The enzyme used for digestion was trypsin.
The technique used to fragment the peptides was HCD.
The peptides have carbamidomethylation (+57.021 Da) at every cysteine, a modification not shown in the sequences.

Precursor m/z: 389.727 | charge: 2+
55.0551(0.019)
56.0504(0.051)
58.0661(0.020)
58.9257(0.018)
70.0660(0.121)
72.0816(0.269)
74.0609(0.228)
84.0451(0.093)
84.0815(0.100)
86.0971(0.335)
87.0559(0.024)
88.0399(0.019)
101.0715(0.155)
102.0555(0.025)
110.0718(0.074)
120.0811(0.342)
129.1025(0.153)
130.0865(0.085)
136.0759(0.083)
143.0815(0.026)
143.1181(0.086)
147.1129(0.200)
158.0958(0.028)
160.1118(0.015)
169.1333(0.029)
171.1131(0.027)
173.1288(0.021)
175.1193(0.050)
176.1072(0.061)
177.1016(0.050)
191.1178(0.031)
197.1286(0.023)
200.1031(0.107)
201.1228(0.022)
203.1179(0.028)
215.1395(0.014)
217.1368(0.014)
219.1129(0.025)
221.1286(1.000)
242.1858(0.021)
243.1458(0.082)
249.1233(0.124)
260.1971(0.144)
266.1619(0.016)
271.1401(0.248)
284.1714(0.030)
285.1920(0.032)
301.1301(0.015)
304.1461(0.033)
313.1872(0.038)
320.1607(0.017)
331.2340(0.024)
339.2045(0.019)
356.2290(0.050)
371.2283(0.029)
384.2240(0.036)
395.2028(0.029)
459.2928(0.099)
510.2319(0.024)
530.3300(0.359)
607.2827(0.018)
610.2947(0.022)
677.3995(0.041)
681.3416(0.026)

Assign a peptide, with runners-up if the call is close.
TFAAGAIK
ID confidence: high, 99%

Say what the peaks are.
[(147.1129, "y1"), (260.1971, "y2"), (331.2340, "y3"), (459.2928, "y5"), (530.3300, "y6"), (677.3995, "y7"), (339.2045, "y7++"), (249.1233, "b2"), (320.1607, "b3"), (129.1025, "y1-H2O"), (130.0865, "y1-NH3"), (242.1858, "y2-H2O"), (371.2283, "y4-NH3"), (74.0609, "a1"), (221.1286, "a2"), (143.0815, "int(AA)"), (191.1178, "int(FA-CO)"), (200.1031, "int(AAG)"), (219.1129, "int(FA)"), (271.1401, "int(AAGA)"), (313.1872, "int(AGAI)"), (84.0815, "Imm-K-NH3"), (86.0971, "Imm-L/I"), (120.0811, "Imm-F")]